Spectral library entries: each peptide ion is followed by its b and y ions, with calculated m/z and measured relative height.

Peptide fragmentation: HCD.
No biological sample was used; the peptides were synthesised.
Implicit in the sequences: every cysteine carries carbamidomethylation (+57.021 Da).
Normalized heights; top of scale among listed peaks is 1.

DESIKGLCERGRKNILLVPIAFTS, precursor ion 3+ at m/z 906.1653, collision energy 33
106.05 (0.040) y(1); 207.10 (0.450) y(2); 245.08 (0.090) b(2);
332.11 (0.100) b(3); 354.17 (0.070) y(3); 630.31 (0.030) b(6);
635.34 (0.090) y(6); 935.50 (0.080) b(16) 2+; 960.58 (0.050) y(9);
992.04 (0.260) b(17) 2+; 1041.58 (0.950) b(18) 2+; 1072.60 (0.040) y(19) 2+;
1090.10 (0.050) b(19) 2+; 1136.65 (0.070) y(20) 2+; 1146.65 (0.380) b(20) 2+;
1182.17 (1.000) b(21) 2+; 1255.70 (0.270) b(22) 2+

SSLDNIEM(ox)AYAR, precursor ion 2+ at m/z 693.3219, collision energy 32
175.07 (0.190) b(2); 175.12 (0.230) y(1); 246.16 (0.170) y(2);
288.16 (0.030) b(3); 403.18 (0.140) b(4); 409.22 (0.170) y(3);
435.21 (0.030) y(7) 2+; 480.26 (0.220) y(4); 492.23 (0.020) y(8) 2+;
517.23 (0.060) b(5); 606.29 (0.050) y(10) 2+; 627.29 (0.290) y(5);
630.31 (0.080) b(6); 756.33 (1.000) y(6); 869.42 (0.270) y(7);
983.46 (0.280) y(8); 1098.49 (0.370) y(9); 1211.57 (0.050) y(10)

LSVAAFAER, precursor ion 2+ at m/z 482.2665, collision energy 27
175.12 (0.060) y(1); 201.12 (0.270) b(2); 297.16 (0.010) y(5) 2+;
300.19 (0.100) b(3); 304.16 (0.020) y(2); 332.67 (0.010) y(6) 2+;
371.23 (0.070) b(4); 375.20 (0.120) y(3); 382.21 (0.070) y(7) 2+;
442.27 (0.010) b(5); 522.27 (0.390) y(4); 593.30 (0.680) y(5);
664.34 (1.000) y(6); 763.41 (0.480) y(7); 850.44 (0.320) y(8)

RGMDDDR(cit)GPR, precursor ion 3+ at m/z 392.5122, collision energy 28
136.59 (0.070) y(2) 2+; 165.10 (0.050) y(3) 2+; 175.12 (0.200) y(1);
214.13 (0.040) b(2); 272.17 (0.260) y(2); 329.19 (1.000) y(3);
345.17 (0.190) b(3); 460.20 (0.310) b(4); 486.28 (0.030) y(4);
575.22 (0.340) b(5); 690.25 (0.370) b(6)